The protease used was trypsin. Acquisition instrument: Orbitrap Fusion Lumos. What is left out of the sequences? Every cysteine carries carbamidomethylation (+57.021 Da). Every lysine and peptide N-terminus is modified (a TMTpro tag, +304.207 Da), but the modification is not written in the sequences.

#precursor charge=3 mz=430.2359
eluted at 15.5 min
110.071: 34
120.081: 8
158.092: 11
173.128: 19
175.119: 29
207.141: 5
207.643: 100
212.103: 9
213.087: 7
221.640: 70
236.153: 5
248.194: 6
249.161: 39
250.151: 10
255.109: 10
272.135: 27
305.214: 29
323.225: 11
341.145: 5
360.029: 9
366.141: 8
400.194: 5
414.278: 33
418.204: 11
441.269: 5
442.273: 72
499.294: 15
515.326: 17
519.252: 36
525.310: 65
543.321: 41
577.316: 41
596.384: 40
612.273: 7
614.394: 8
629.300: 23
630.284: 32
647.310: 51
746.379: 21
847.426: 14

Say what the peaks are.
175.12 (y(1)) | 418.20 (y(3)) | 519.25 (y(4)) | 647.31 (y(5)) | 746.38 (y(6)) | 847.43 (y(7)) | 442.27 (b(1)) | 221.64 (b(1)^2) | 543.32 (b(2)) | 158.09 (y(1)-17) | 272.14 (y(2)-17) | 400.19 (y(3)-18) | 629.30 (y(5)-18) | 630.28 (y(5)-17) | 525.31 (b(2)-18) | 414.28 (a(1)) | 515.33 (a(2)) | 614.39 (a(3)) | 110.07 (imm(H)) | 305.21 (tag ion)

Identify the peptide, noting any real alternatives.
{"HTVQTENR": "confident"}

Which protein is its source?
DnaJ homolog subfamily B member 9 (Dnajb9, Q9QYI6), residues 187 to 194.